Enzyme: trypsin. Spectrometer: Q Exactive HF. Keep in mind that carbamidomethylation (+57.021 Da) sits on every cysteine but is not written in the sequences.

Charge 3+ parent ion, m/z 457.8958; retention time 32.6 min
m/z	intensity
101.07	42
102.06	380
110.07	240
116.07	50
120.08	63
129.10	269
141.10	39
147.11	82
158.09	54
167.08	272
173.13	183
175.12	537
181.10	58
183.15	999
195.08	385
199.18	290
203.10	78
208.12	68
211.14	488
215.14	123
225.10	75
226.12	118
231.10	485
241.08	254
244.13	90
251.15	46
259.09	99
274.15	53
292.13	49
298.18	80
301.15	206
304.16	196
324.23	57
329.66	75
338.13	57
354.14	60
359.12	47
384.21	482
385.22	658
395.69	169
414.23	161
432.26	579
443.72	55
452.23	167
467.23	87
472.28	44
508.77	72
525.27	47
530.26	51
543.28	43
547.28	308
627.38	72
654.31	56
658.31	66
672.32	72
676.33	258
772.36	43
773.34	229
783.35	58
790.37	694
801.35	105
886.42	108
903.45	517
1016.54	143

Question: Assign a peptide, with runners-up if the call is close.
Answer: EEPLLNEDKER (confident)

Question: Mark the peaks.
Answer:
mz,ion
102.06,a(1)
158.09,y(1)-NH3
175.12,y(1)
183.15,internal PL-CO
208.12,y(3)-NH3(2+)
211.14,internal PL
231.10,a(2)
241.08,b(2)-H2O
244.13,internal DK
259.09,b(2)
274.15,y(4)(2+)
304.16,y(2)
324.23,internal PLL
329.66,y(5)-H2O(2+)
338.13,b(3)-H2O
359.12,internal NED
395.69,y(6)(2+)
432.26,y(3)
443.72,y(7)-NH3(2+)
452.23,y(7)(2+)
508.77,y(8)(2+)
530.26,y(4)-NH3
547.28,y(4)
658.31,y(5)-H2O
676.33,y(5)
772.36,y(6)-H2O
773.34,y(6)-NH3
790.37,y(6)
886.42,y(7)-NH3
903.45,y(7)
1016.54,y(8)

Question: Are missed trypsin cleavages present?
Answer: 1 altogether: after K9.

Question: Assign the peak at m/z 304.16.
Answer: At m/z 304.16 the ion is y(2), which denotes the last 2 residues (ER), charge 1+.